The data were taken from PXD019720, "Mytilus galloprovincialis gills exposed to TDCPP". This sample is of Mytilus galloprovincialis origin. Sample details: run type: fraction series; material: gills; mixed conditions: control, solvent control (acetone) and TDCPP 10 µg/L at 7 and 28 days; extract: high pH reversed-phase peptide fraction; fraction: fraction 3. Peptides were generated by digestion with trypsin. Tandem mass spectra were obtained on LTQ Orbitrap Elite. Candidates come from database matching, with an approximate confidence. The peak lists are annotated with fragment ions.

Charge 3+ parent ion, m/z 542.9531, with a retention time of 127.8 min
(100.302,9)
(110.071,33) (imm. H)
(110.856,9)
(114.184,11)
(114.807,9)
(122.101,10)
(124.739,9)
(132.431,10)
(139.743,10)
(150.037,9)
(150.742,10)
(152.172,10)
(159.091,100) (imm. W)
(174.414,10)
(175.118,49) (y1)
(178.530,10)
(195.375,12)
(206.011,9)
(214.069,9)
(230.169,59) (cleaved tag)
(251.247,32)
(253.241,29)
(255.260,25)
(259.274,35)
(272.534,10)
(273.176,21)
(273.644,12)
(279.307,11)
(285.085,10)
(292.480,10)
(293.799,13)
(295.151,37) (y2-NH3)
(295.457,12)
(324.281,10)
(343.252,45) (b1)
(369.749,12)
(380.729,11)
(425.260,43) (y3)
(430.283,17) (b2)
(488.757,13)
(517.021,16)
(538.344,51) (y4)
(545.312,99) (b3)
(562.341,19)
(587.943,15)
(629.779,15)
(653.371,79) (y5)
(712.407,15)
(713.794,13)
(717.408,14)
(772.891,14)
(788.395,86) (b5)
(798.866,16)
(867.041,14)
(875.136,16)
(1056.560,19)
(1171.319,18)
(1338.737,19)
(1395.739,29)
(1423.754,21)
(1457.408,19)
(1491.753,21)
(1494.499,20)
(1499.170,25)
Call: [TMT6plex]-ISDQDWDLIHR (0.99)
Mods: a TMT 6/10/11-plex tag on the N-terminus; Formula: C69[13C]4H112N19[15N]O22; Theoretical neutral mass: 1625.8365 Da; Precursor error: +0.6 ppm; Bond coverage: 8 of 10; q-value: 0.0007; Measured neutral mass: 1625.837 Da; Order not shown by the fragments: Q4-D5, I9-H10